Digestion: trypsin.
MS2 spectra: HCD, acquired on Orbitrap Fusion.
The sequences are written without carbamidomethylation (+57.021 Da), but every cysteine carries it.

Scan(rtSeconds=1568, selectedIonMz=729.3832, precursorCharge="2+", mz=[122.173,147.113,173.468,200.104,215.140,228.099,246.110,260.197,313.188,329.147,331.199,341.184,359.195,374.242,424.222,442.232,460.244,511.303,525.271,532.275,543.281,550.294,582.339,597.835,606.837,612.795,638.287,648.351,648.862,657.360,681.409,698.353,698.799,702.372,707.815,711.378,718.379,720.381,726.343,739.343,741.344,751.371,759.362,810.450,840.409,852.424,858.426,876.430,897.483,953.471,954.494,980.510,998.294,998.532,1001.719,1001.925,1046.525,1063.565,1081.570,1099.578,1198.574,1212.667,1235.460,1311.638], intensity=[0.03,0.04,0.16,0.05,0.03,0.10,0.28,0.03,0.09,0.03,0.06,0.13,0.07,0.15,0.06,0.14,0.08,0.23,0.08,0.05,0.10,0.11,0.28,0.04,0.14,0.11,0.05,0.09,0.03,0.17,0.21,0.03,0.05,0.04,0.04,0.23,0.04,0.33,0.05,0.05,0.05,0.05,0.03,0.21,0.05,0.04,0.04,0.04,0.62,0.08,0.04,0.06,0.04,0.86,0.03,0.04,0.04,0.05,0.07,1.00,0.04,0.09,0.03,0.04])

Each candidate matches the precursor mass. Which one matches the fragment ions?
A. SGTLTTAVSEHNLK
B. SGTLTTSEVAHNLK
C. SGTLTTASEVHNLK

Answer: B
The counts of b and y ions that match are 16 for A, 19 for B and 16 for C.

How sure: 99%
Assigned peaks: 147.11: y1, 215.14: int(TL), 228.10: b3-H2O, 246.11: b3, 260.20: y2, 331.20: a4, 341.18: b4-H2O, 359.20: b4, 374.24: y3, 442.23: b5-H2O, 460.24: b5, 511.30: y4, 543.28: b6-H2O, 550.29: y10++, 582.34: y5, 597.84: y11-H2O++, 606.84: y11++, 648.35: y12-H2O++, 657.36: y12++, 681.41: y6, 720.38: p-H2O++, 759.36: b8-H2O, 810.45: y7, 858.43: b9-H2O, 876.43: b9, 897.48: y8, 980.51: y9-H2O, 998.53: y9, 1081.57: y10-H2O, 1099.58: y10, 1198.57: b12, 1212.67: y11